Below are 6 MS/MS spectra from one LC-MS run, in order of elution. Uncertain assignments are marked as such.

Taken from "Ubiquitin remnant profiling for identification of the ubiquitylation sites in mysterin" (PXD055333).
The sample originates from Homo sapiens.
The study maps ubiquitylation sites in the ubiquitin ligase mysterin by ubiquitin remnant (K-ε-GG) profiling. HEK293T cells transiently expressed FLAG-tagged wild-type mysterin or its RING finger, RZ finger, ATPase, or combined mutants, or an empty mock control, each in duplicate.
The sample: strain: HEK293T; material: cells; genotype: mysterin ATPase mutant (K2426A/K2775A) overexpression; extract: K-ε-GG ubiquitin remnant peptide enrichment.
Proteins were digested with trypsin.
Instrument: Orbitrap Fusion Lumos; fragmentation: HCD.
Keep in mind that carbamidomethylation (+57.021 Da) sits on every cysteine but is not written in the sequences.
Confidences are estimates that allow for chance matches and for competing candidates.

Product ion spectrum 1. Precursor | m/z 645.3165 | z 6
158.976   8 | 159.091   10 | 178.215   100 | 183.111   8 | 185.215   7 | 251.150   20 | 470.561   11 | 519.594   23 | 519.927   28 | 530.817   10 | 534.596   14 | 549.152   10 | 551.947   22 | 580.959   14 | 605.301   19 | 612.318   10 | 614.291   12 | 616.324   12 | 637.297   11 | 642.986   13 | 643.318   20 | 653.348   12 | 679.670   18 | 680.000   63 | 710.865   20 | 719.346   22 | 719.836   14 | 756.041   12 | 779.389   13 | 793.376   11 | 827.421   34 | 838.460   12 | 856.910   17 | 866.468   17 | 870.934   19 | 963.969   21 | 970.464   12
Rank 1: LHSFESHK(gg)DEIFQVQWSPHNETILASSGTDRR with an M+1 precursor 0.90
Chemical formula: C168H253N51O55
Theoretical neutral mass: 3864.8568 Da
Annotated peaks: 653.348: y12^2+, 519.594: y14^3+, 827.421: y15^2+, 551.947: y15^3+, 870.934: y16^2+, 580.959: y16^3+, 963.969: y17^2+, 642.986: y17^3+, 251.150: b2, 614.291: b5, 719.346: b11^2+, 856.910: b13^2+, 970.464: b15^2+, 159.091: Imm-W, 519.927: y14^3+ isotope, 643.318: y17^3+ isotope

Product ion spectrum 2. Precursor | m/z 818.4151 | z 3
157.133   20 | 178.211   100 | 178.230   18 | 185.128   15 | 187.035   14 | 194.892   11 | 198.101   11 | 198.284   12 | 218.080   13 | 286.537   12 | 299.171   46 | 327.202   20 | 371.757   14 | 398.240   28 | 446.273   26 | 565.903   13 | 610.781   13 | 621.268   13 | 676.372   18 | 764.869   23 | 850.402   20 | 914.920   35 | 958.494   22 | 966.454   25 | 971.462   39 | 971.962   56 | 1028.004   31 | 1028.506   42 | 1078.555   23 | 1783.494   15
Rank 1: AINVLLEGNPDTHSWEMVGK(gg)K with an M+1 precursor 0.85 or AINVLLEGNPDTHSWEMVGKK(gg) with an M+1 precursor 0.10
Too few site-determining ions to place the modification firmly.
Chemical formula: C107H170N30O34S
Theoretical neutral mass: 2451.2216 Da
Annotated peaks (best match): 446.273: y3, 676.372: y5, 1078.555: y8, 764.869: y12^2+, 850.402: y14^2+, 914.920: y15^2+, 971.462: y16^2+, 1028.004: y17^2+, 185.128: b2, 299.171: b3, 398.240: b4, 157.133: a2, 327.202: int(INV), 971.962: y16^2+ isotope, 1028.506: y17^2+ isotope

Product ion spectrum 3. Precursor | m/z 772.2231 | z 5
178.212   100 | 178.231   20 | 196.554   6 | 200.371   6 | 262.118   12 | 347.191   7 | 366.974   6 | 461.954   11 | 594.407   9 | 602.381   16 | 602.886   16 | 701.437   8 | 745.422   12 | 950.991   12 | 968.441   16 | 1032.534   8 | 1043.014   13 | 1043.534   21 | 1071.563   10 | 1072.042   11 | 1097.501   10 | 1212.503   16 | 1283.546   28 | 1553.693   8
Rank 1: RKPVLPALTINPTIAEGPSPTSEGASEANLVDLQK(gg)K with an M+1 precursor 0.55 or another sequence or form 0.45
Annotated peaks: 745.422: y5, 950.991: y17^2+, 1043.014: y19^2+, 594.407: b5, 602.381: b11^2+, 701.437: b13^2+, 602.886: b11^2+ isotope

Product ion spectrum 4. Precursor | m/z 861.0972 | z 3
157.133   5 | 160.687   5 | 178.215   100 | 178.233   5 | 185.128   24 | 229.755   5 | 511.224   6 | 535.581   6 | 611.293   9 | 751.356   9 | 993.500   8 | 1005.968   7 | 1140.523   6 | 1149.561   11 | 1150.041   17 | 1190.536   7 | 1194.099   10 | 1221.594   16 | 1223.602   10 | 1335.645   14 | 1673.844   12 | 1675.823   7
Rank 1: IAVPSYYNPAAVNPMK(gg)FAEQEK 0.90
Chemical formula: C117H177N29O35S
Theoretical neutral mass: 2580.2683 Da
Peptide ends: one end was not made by the enzyme
Annotated peaks: 751.356: y6, 993.500: y7, 1221.594: y9, 611.293: y9^2+, 1335.645: y10, 1673.844: y14, 1149.561: y19^2+, 185.128: b2, 1140.523: y19-H2O^2+, 157.133: a2

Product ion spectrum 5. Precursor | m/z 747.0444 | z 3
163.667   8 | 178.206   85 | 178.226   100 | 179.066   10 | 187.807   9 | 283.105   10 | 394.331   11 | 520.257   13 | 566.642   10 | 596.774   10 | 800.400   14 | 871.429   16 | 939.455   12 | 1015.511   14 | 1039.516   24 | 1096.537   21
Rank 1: AK(gg)TIVADAMQGPAAYSDLFR 0.90
Chemical formula: C98H155N27O31S
Theoretical neutral mass: 2238.1103 Da
Peptide ends: one end was not made by the enzyme
Annotated peaks: 800.400: y6, 871.429: y7, 1039.516: y9, 520.257: y9^2+, 1096.537: y10, 1015.511: b9

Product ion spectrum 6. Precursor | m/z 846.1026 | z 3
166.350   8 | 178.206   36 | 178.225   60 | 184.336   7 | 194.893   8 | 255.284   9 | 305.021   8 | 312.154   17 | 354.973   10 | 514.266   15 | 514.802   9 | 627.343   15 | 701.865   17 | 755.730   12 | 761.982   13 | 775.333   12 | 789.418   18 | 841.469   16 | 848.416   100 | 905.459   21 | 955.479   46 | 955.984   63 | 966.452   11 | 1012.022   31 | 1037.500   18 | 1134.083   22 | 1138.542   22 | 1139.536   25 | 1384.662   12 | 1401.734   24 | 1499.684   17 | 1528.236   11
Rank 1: N(deam)GVK(gg)ITLPVDFVTADKFDENAK 0.90
Chemical formula: C113H178N28O38
Theoretical neutral mass: 2535.2857 Da
Annotated peaks: 966.452: y8, 1037.500: y9, 1138.542: y10, 1384.662: y12, 1499.684: y13, 848.416: y15^2+, 955.479: y17^2+, 1012.022: y18^2+, 755.730: y19^3+, 514.266: b4, 627.343: b5, 841.469: b7, 312.154: int(PVD), 955.984: y17^2+ isotope, 1139.536: y10 isotope